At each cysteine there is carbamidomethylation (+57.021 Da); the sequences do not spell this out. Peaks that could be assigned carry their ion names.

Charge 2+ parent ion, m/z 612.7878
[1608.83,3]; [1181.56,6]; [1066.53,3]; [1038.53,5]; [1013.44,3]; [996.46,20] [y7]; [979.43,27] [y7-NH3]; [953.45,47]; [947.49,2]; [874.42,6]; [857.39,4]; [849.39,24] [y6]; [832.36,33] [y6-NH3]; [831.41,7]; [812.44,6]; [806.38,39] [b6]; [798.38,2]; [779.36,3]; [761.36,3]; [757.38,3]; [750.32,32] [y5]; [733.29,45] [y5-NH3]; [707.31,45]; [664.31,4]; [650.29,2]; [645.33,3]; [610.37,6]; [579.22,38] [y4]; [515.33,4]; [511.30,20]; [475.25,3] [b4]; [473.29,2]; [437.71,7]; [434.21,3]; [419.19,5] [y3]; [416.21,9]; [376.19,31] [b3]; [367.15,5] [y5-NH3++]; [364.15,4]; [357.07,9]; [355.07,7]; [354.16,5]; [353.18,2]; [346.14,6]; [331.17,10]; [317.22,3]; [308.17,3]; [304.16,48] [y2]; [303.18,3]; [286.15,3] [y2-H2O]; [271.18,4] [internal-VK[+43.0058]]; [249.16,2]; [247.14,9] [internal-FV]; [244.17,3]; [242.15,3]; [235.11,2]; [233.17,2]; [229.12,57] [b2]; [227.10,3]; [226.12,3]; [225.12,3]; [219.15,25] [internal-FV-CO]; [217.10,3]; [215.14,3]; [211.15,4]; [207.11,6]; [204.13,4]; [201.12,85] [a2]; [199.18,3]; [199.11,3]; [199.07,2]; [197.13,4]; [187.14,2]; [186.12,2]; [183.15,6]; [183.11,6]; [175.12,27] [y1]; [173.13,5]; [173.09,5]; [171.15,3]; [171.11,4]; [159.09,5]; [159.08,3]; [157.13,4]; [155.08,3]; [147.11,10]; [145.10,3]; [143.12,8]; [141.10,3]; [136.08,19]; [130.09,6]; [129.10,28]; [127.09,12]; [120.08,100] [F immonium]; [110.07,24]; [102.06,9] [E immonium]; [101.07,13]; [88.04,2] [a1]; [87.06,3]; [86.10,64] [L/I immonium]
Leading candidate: DLFVK[+43.0058]CDER 90%
Modifications: carbamylation on K5 | Matched intensity: 60% | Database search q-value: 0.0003 | Measured neutral mass: 1223.561 Da

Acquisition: The sample originates from Enterobacter cloacae. Conditions of this sample: strain: ATCC 23355; material: cell lysate; extract: streptavidin enrichment of click-labelled proteins. The protease used was trypsin. Mass spectrometer used: Q Exactive Plus. Fragment m/z values are singly charged equivalents where a charge could be assigned, and as recorded otherwise.